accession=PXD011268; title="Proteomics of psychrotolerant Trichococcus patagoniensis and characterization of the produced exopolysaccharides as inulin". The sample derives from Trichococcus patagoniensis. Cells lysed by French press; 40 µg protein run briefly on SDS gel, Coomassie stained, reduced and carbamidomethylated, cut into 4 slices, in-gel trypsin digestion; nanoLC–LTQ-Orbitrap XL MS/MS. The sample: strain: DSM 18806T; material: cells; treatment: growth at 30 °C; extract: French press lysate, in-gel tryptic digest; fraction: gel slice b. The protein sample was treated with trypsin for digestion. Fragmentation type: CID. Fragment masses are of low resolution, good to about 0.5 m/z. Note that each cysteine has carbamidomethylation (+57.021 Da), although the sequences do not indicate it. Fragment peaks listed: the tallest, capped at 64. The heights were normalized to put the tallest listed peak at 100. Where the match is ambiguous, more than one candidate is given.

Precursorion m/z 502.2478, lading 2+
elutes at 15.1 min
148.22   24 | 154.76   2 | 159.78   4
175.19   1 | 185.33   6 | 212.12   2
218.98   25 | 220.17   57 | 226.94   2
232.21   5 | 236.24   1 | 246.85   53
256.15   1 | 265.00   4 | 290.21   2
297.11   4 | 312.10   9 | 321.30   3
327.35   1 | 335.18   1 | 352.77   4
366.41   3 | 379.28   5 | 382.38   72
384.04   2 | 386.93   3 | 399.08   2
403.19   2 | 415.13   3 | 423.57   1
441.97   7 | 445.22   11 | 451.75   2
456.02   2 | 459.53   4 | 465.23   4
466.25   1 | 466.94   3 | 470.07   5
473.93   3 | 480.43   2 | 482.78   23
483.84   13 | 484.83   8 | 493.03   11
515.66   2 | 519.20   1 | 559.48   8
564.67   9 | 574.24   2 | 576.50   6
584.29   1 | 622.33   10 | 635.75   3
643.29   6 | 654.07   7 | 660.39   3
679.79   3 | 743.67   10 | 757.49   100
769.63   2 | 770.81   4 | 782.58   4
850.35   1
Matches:
- M[+15.9949]VPEGIEGR, almost certain, 98%
PTMs: oxidation on M1
Theoretical neutral mass: 1002.4804 Da
Mass error: +0.6 ppm
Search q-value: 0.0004
Protein match: Inosine-5'-monophosphate dehydrogenase (guaB, A0A2T5IIF9)
Position in protein: 418-426
Neutral mass: 1002.481 Da
Residues the ladder does not order: M1-V2, E4-E7, G8-R9
Peaks accounted for:
218.98: a2
232.21: y2
246.85: b2
379.28: y7++
445.22: a4
493.03: parent-H2O++
660.39: y6
757.49: y7